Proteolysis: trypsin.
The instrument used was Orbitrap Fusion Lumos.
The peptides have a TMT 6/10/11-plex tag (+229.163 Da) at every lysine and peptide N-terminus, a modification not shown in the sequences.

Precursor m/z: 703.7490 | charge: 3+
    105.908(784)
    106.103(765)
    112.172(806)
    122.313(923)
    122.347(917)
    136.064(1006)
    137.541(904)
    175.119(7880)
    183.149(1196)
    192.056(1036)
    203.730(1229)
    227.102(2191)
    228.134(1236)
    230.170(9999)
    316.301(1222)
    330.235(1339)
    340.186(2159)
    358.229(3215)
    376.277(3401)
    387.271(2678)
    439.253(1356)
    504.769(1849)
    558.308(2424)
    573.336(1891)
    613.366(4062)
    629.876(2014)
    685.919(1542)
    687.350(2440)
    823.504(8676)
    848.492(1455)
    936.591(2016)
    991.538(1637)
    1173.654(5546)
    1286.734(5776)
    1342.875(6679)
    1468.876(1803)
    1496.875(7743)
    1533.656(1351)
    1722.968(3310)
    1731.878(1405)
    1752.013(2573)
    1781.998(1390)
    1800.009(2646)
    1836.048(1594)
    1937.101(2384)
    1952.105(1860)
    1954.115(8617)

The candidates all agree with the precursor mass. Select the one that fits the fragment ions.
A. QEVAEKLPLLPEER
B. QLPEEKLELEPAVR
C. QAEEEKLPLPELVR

C (QAEEEKLPLPELVR). Compare the matched b and y ions: 3 for A, 4 for B and 14 for C.

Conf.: 99%
Assignments:
* 175.119 = y1
* 387.271 = y3
* 613.366 = y5
* 823.504 = y7
* 936.591 = y8
* 1752.013 = y13
* 358.229 = b1
* 558.308 = b3
* 687.350 = b4
* 1173.654 = b6
* 1286.734 = b7
* 1496.875 = b9
* 1722.968 = b11
* 1836.048 = b12
* 330.235 = a1
* 1468.876 = a9
* 227.102 = internal PE
* 340.186 = internal LPE
* 439.253 = internal PELV
* 230.170 = whole tag